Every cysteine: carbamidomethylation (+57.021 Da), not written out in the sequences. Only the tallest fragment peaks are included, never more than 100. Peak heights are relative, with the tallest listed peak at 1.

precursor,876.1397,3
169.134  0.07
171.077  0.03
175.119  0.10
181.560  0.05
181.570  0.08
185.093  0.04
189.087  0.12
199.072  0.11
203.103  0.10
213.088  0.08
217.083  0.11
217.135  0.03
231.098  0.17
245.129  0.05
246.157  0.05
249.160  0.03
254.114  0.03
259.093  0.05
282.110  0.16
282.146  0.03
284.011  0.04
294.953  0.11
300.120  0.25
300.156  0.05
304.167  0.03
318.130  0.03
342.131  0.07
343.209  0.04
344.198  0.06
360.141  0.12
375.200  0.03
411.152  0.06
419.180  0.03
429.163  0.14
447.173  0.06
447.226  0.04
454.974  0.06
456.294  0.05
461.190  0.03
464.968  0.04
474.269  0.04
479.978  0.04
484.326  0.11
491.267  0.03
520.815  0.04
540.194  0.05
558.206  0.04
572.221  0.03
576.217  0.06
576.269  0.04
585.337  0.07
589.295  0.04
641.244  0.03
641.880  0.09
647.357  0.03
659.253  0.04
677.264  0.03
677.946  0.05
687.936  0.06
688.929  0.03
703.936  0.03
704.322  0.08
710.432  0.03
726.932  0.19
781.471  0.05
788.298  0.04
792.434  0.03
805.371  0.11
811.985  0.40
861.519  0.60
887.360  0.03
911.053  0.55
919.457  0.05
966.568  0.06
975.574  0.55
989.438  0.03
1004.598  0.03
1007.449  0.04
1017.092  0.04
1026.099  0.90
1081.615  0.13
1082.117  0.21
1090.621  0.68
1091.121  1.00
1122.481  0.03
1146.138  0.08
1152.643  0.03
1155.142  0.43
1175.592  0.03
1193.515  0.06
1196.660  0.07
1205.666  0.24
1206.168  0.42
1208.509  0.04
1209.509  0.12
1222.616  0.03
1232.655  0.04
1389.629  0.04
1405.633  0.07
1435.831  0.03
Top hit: DTTEETEVVK[Acetyl]K[Acetyl]LEELASRPVIR (confidence 0.90)
Chemical formula: C113H192N30O41
Calculated mass: 2625.3861 Da
Mass error: +4.2 ppm
Share of listed intensity explained: 78%
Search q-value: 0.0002
From protein: Nucleolar protein 16 (NOP16, P40007)
Position in protein: 151-172
Residues whose order the peaks leave open: D1-T2, L15-R18, P19-I21
Labelled peaks:
* 175.119 = y1
* 185.093 = internal-TT-18
* 189.087 = a2
* 199.072 = b2-18
* 203.103 = internal-TT
* 213.088 = internal-TE-18
* 217.083 = b2
* 231.098 = internal-TE
* 259.093 = internal-EE
* 300.120 = b3-18
* 318.130 = b3
* 342.131 = internal-TEE-18
* 360.141 = internal-TEE
* 419.180 = a4
* 429.163 = b4-18
* 447.173 = b4
* 456.294 = y8^2
* 461.190 = internal-TTEE
* 484.326 = y4
* 520.815 = y9^2
* 558.206 = b5-18
* 576.217 = b5
* 585.337 = y10^2
* 641.880 = y11^2
* 659.253 = b6-18
* 677.264 = b6
* 710.432 = y6-17
* 726.932 = y12^2
* 781.471 = y7-17
* 788.298 = b7-18
* 811.985 = y13^2
* 861.519 = y14^2
* 887.360 = b8-18
* 911.053 = y15^2
* 966.568 = y16-18^2
* 975.574 = y16^2
* 1017.092 = y17-18^2
* 1026.099 = y17^2
* 1081.615 = y18-18^2
* 1082.117 = y18-17^2
* 1090.621 = y18^2
* 1091.121 = y18^2 iso1
* 1146.138 = y19-18^2
* 1152.643 = y10-17
* 1155.142 = y19^2
* 1196.660 = y20-18^2
* 1205.666 = y20^2
* 1206.168 = y20^2 iso1
* 1435.831 = y12-17

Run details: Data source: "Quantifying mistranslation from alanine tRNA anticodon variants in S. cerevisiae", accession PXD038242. Biological source: Saccharomyces cerevisiae. Experimental condition: material: cells; medium: medium lacking leucine and uracil. Digestion: trypsin. MS2 spectra: HCD, acquired on Orbitrap Eclipse.